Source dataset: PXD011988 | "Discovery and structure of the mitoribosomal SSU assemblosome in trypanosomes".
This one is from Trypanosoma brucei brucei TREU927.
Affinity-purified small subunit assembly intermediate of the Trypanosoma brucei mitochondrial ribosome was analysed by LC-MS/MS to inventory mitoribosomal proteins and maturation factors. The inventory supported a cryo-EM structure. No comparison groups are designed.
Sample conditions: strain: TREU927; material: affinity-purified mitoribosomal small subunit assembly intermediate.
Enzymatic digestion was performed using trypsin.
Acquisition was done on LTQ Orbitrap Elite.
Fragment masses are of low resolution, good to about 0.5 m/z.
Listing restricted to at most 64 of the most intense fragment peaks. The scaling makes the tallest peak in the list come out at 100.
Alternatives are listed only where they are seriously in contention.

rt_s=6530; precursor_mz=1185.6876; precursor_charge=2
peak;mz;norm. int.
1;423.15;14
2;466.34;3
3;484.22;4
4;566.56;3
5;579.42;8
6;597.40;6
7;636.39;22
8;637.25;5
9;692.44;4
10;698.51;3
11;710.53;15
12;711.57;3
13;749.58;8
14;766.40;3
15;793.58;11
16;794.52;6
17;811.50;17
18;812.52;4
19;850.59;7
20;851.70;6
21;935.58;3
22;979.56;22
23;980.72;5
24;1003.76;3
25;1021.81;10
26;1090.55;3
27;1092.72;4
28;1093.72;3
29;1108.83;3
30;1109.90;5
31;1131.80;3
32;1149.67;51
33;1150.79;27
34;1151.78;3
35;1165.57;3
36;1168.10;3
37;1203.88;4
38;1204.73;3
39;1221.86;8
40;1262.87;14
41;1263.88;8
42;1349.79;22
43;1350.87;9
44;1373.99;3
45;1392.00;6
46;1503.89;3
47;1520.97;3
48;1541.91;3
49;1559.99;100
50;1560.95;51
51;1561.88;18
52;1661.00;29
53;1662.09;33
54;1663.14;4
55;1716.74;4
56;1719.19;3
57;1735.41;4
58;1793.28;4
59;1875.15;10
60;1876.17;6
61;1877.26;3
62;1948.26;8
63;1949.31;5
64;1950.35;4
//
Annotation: 1559.99 = y15, 1149.67 = y11, 1560.95 = y15 isotope, 1662.09 = y16 isotope, 1661.00 = y16, 1150.79 = y11 isotope, 1349.79 = y13, 636.39 = y6, 979.56 = y9, 811.50 = b8, 710.53 = b7, 1262.87 = y12, 423.15 = y3, 793.58 = b8-H2O, 1021.81 = b10, 1875.15 = y18, 1350.87 = y13 isotope, 1263.88 = y12 isotope, 579.42 = y5, 1948.26 = b20, 1221.86 = b12, 749.58 = y7, 850.59 = y8, 1392.00 = b14, 1876.17 = y18 isotope, 980.72 = y9 isotope, 637.25 = y6 isotope, 1949.31 = b20 isotope, 1203.88 = b12-H2O, 1092.72 = y10, 692.44 = b7-H2O, 812.52 = b8 isotope, 1541.91 = y15-H2O, 1131.80 = y11-H2O, 1003.76 = b10-H2O, 1204.73 = b12-H2O isotope, 1373.99 = b14-H2O, 1520.97 = b15, 1108.83 = b11, 1093.72 = y10 isotope, 711.57 = b7 isotope
Leading candidate: GLVLLDVTPLSLGIETLGGVFTR (very strong)
Chemical formula: C109H184N26O32 | Calculated mass: 2369.3570 Da | Precursor mass error: +1.5 ppm | Share of listed intensity explained: 85% | Bond coverage: 13 of 22 | From protein: Heat shock 70 kDa protein, mitochondrial, putative (Tb06.4F7.750, Q585X3) | Location: 408-430 | Precursor neutral mass: 2369.361 Da | Residues whose order the peaks leave open: G1-L5, D6-V7, P9-L10, G19-V20, F21-R23